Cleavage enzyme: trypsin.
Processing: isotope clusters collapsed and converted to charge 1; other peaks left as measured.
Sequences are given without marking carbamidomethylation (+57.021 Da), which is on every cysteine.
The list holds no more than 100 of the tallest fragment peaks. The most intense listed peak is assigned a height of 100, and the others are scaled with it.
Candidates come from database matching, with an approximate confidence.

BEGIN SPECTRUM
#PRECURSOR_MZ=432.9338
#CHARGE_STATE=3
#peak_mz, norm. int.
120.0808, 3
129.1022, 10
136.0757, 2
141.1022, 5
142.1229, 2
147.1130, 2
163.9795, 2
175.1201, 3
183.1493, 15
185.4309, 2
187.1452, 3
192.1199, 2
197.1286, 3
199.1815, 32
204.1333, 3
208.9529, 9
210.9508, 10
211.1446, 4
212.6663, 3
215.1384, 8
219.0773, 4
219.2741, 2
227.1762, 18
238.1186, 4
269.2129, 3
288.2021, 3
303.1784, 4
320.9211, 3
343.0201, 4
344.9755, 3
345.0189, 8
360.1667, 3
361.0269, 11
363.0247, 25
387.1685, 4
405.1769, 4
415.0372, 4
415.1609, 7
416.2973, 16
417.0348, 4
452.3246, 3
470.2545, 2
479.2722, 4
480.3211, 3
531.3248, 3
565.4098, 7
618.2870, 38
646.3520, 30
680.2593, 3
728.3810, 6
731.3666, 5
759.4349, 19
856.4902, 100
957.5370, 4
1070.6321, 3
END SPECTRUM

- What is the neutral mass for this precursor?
  Neutral mass: 1295.780 Da; formula: (m/z − 1.00728) × 3.

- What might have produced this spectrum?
  ILLTPIDDLRK (firm, 99%)

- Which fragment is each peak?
  856.4902 (y(7)) | 199.1815 (a(2)) | 646.3520 (y(5)) | 759.4349 (y(6)) | 227.1762 (b(2)) | 416.2973 (y(3)) | 183.1493 (int. PI-CO) | 129.1022 (y(1)-H2O) | 215.1384 (int. LT) | 957.5370 (y(8)) | 211.1446 (int. PI) | 479.2722 (y(8)++) | 197.1286 (int. LT-H2O) | 531.3248 (y(4)) | 187.1452 (int. LT-CO) | 147.1130 (y(1))

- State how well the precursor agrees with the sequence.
  The calculated m/z equals 432.9344; accordingly, the error equals -1.3 ppm.

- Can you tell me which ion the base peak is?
  Ion: y(7). m/z: 856.4902. Corresponds to the last 7 residues (PIDDLRK), charge 1+.

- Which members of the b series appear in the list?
  b2.

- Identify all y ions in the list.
  y1, y3, y4, y5, y6, y7 and y8.